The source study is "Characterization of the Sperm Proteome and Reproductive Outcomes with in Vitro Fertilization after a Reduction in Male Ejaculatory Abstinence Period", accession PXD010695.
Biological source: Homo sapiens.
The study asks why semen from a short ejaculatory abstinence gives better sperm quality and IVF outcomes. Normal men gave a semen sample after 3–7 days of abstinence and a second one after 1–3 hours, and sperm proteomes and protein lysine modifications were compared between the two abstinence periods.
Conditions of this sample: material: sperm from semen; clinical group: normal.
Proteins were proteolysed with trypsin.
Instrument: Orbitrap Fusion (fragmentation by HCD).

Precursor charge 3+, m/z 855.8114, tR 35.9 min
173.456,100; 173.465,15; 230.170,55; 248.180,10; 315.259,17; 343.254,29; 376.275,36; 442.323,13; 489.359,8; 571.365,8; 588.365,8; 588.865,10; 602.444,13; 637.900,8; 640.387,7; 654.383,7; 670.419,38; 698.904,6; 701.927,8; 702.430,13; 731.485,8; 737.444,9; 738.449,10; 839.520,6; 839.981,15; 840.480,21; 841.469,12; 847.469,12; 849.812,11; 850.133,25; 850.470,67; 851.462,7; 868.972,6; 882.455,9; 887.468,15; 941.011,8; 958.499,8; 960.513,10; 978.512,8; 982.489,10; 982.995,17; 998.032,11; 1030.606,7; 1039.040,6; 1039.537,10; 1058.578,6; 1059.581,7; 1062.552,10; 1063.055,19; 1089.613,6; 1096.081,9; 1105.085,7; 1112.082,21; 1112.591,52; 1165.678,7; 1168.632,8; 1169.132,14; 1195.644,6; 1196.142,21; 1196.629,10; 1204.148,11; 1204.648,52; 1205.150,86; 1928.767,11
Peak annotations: 376.275 (y1) | 489.359 (y2) | 602.444 (y3) | 731.485 (y4) | 1030.606 (y7) | 839.981 (y13++) | 941.011 (y15++) | 998.032 (y16++) | 1062.552 (y17++) | 1112.082 (y18++) | 343.254 (b1) | 442.323 (b2) | 571.365 (b3) | 887.468 (b6) | 958.499 (b7) | 315.259 (a1) | 849.812 (parent-H2O+++) | 850.133 (parent-NH3+++) | 230.170 (intact tag) | 840.480 (y13++ iso1) | 850.470 (parent-NH3+++ iso1) | 1063.055 (y17++ iso1) | 1112.591 (y18++ iso1)
Putative peptide: [+229.1629]-IVENSDAVTEILNNAELLK[+229.1629] with a sodium ion in place of a proton (+21.982 Da); the site is not settled (probable)
Protein match: 26S proteasome non-ATPase regulatory subunit 5 (PSMD5, Q16401)
Protein positions: 110-128
Taxon: Homo sapiens
Precursor neutral mass: 2564.412 Da